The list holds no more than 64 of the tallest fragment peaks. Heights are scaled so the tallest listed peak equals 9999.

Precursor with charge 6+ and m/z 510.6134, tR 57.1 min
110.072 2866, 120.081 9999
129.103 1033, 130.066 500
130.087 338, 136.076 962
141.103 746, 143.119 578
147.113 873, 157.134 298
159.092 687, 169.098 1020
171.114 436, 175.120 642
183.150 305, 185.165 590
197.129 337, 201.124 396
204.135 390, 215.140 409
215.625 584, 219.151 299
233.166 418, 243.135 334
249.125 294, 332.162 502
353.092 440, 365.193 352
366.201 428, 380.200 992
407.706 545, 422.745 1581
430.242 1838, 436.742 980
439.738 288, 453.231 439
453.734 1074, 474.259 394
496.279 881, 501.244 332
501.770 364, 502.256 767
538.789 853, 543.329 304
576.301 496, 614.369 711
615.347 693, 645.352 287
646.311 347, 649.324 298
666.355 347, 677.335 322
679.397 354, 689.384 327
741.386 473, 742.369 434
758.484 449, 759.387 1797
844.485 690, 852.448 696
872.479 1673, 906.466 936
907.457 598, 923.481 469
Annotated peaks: {"175.120": "y1", "430.242": "y4", "215.625": "y4^2", "543.329": "y5", "614.369": "y6", "679.397": "y13^2", "365.193": "b3", "502.256": "b4", "615.347": "b5", "759.387": "b7", "380.200": "b7^2", "872.479": "b8", "436.742": "b8^2", "538.789": "b10^2", "666.355": "b13^2", "741.386": "b7-18", "742.369": "b7-17", "501.770": "b9-17^2", "474.259": "a4", "844.485": "a8", "141.103": "int VS[Dehydrated]-28", "143.119": "int GL-28", "169.098": "int VS[Dehydrated]", "171.114": "int GL", "201.124": "int LS", "110.072": "imm. H", "120.081": "imm. F", "159.092": "imm. W"}
Rank 1: LNHHLSGLFGVS[Dehydrated]SLAWTGHLVHVAIPASR, 20% / LNHHLSGLFGVSS[Dehydrated]LAWTGHLVHVAIPASR, 20%
The peaks do not settle the modification site.
Measured neutral mass: 3057.637 Da

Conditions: Digest: trypsin. For these spectra the fragmentation method was HCD.